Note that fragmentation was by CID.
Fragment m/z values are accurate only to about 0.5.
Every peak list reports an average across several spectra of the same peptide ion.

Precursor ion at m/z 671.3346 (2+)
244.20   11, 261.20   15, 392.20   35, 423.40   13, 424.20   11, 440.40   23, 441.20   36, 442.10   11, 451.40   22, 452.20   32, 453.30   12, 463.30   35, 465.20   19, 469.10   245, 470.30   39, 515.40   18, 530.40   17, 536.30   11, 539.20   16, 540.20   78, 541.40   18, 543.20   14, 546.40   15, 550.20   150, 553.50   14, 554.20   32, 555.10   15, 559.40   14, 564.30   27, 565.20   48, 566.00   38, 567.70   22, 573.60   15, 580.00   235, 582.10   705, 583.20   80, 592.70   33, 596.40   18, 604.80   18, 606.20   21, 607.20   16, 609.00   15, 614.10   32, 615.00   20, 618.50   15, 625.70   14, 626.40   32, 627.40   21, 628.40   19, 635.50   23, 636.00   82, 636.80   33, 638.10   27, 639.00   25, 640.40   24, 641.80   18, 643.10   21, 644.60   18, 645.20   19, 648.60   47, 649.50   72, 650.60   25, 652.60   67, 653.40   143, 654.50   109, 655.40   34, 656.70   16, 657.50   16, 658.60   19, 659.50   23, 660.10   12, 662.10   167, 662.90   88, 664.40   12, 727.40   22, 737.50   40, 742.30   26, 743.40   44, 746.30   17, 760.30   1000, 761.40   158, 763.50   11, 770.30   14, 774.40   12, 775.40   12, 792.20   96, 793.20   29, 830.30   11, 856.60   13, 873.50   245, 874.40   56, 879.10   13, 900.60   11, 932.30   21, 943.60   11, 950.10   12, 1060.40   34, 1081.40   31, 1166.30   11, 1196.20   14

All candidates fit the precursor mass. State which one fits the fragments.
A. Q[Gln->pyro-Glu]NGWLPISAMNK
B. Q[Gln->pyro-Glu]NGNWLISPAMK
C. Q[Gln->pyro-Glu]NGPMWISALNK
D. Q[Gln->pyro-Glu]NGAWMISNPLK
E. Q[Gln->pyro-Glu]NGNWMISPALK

A. Matched b and y fragment ions: 14 for A, 2 for B, 4 for C, 2 for D and 4 for E.

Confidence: almost certain, 99%
Fragment ions: {"y3": 392.20, "y4": 463.30, "y5": 550.20, "y7": 760.30, "y8": 873.50, "b4": 469.10, "b5": 582.10, "b7": 792.20, "b10": 1081.40, "y7-H2O": 742.30, "y7-NH3": 743.40, "b4-NH3": 452.20, "b5-H2O": 564.30, "b5-NH3": 565.20, "b9-H2O": 932.30, "a4": 441.20, "a5": 554.20, "b4-NH3 iso1": 453.30, "b4 iso1": 470.30, "b5 iso1": 583.20, "y7 iso1": 761.40, "b7 iso1": 793.20, "y8 iso1": 874.40}